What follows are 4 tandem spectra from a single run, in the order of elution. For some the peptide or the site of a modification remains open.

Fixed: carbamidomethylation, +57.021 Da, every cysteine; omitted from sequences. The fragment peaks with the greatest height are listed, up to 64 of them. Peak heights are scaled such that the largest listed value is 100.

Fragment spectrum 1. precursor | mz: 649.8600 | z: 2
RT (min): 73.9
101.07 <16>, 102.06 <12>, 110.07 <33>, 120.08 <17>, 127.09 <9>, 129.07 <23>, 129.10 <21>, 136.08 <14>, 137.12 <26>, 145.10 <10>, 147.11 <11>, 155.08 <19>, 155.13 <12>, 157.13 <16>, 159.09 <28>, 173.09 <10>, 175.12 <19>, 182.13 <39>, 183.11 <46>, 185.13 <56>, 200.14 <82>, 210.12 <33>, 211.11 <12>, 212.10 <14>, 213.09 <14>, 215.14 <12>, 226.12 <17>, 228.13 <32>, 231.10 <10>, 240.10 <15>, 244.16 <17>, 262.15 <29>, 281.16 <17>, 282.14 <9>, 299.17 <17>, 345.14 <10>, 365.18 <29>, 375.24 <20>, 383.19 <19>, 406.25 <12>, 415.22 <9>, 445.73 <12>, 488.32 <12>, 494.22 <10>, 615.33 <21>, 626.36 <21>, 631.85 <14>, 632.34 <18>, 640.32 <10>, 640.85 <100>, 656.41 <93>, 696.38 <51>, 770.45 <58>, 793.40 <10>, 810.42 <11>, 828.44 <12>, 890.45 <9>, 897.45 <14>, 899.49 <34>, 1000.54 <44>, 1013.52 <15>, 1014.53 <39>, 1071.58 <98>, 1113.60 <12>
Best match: QVATENPALISR (99%)
Molecular formula: C55H95N17O19
Organism: Homo sapiens
Assigned peaks: a1 (101.07) | imm. E (102.06) | internal AT-CO (145.10) | internal AT-H2O (155.08) | internal AL-CO (157.13) | internal AT (173.09) | y1 (175.12) | internal AL (185.13) | a2 (200.14) | b2-H2O (210.12) | b2-NH3 (211.11) | internal NP (212.10) | internal TE-H2O (213.09) | b2 (228.13) | internal TE (231.10) | y2 (262.15) | b3-H2O (281.16) | b3-NH3 (282.14) | b3 (299.17) | internal TEN (345.14) | y3 (375.24) | b4-NH3 (383.19) | y4 (488.32) | p-H2O++ (640.85) | y6 (656.41) | y7 (770.45) | y8 (899.49) | y9 (1000.54) | y10 (1071.58)

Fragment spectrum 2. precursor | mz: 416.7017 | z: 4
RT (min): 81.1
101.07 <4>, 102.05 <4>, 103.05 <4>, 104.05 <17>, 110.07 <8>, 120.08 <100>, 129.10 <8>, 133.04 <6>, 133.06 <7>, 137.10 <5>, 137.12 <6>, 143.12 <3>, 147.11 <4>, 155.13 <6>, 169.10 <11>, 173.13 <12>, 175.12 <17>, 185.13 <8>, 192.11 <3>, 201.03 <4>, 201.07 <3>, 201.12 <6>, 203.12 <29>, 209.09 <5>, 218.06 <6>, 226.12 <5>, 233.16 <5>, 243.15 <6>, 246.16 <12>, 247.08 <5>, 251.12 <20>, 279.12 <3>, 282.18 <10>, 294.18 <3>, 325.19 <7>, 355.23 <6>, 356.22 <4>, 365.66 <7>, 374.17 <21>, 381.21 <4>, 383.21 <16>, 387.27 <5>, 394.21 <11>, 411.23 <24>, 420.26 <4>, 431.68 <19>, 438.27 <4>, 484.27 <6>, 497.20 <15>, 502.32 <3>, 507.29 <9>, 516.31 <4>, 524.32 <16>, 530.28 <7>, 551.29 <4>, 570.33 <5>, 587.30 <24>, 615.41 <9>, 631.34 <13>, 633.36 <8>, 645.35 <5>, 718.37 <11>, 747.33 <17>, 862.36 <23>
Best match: NKPAIFMDCGFHAR (99%)
Molecular formula: C73H110N22O19S2
Organism: Homo sapiens
Assigned peaks: imm. M (104.05) | imm. H (110.07) | imm. F (120.08) | imm. C(cam) (133.04) | internal PA (169.10) | y1 (175.12) | internal AI (185.13) | y3++ (192.11) | internal CG (218.06) | b2-NH3 (226.12) | b2 (243.15) | y2 (246.16) | internal MD (247.08) | internal FM-CO (251.12) | internal FM (279.12) | internal PAI (282.18) | y6-NH3++ (365.66) | y6++ (374.17) | y3 (383.21) | b4-NH3 (394.21) | b4 (411.23) | y7++ (431.68) | y8++ (497.20) | b5-NH3 (507.29) | b5 (524.32) | y4 (530.28) | y5 (587.30) | y6 (747.33) | y7 (862.36)

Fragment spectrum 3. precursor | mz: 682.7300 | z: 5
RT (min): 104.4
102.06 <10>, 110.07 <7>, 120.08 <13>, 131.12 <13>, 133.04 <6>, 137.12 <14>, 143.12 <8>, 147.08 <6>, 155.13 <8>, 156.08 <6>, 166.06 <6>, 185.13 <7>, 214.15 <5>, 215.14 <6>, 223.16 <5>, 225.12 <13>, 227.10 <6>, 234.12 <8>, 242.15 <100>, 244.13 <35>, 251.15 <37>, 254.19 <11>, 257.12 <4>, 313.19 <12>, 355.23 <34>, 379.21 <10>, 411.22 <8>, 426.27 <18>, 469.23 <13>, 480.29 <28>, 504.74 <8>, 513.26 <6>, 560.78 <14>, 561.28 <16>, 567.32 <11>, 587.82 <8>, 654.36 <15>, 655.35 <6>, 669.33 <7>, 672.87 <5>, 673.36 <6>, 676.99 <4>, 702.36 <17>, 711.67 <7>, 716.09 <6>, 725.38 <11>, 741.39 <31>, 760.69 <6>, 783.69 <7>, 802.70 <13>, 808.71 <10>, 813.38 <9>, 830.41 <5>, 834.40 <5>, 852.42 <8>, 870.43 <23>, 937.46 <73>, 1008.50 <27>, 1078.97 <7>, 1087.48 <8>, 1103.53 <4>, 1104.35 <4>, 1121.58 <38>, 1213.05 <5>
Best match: [+42.0106]-PDYREVSNLCEGGIAYLHGDLAVLRCHPR (60%)
Assigned peaks: imm. E (102.06) | imm. H (110.07) | imm. C(cam) (133.04) | a2 (227.10) | y6-NH3++ (411.22) | b19-NH3++ (1078.97) | b19++ (1087.48)

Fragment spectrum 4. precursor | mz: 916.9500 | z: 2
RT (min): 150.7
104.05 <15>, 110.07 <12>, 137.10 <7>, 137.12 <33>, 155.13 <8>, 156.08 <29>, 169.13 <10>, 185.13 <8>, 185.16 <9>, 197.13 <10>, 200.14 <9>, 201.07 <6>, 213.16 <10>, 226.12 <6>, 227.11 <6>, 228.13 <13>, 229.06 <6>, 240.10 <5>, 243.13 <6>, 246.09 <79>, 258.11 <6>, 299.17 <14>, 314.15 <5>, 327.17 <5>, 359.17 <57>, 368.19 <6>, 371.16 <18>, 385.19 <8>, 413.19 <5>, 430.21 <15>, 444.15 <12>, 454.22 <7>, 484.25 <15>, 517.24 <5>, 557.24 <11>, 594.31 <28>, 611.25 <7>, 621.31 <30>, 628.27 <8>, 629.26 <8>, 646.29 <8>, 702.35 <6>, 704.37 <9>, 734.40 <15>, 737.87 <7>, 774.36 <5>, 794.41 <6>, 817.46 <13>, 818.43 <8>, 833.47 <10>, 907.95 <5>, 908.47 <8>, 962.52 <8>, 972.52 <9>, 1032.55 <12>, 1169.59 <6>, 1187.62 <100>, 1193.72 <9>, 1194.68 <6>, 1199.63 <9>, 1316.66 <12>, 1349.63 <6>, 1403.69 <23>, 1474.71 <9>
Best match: MNLASEPQEVLHIGSAH (99%)
Molecular formula: C78H125N23O26S
Organism: Homo sapiens
Assigned peaks: imm. M (104.05) | imm. H (110.07) | y1 (156.08) | internal LA (185.13) | internal VL-CO (185.16) | internal NL-CO (200.14) | internal VL (213.16) | internal PQ (226.12) | y2 (227.11) | internal NL (228.13) | b2-NH3 (229.06) | internal QE-H2O (240.10) | b2 (246.09) | internal QE (258.11) | internal NLA (299.17) | y3 (314.15) | b3 (359.17) | y4 (371.16) | b4-NH3 (413.19) | b4 (430.21) | y5 (484.25) | b5 (517.24) | y11++ (594.31) | y6 (621.31) | b6-H2O (628.27) | b6-NH3 (629.26) | b6 (646.29) | y13++ (702.35) | internal PQEVLH (704.37) | y7 (734.40) | y14++ (737.87) | y15++ (794.41) | y8 (833.47) | p-H2O++ (907.95) | y11-H2O (1169.59) | y11 (1187.62) | y12 (1316.66) | y13 (1403.69)

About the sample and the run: The sample under study is from Homo sapiens. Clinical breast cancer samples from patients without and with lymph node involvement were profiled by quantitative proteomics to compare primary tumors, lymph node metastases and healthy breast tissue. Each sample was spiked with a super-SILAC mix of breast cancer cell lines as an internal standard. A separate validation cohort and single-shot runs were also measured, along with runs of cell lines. Fragmentation was carried out by HCD.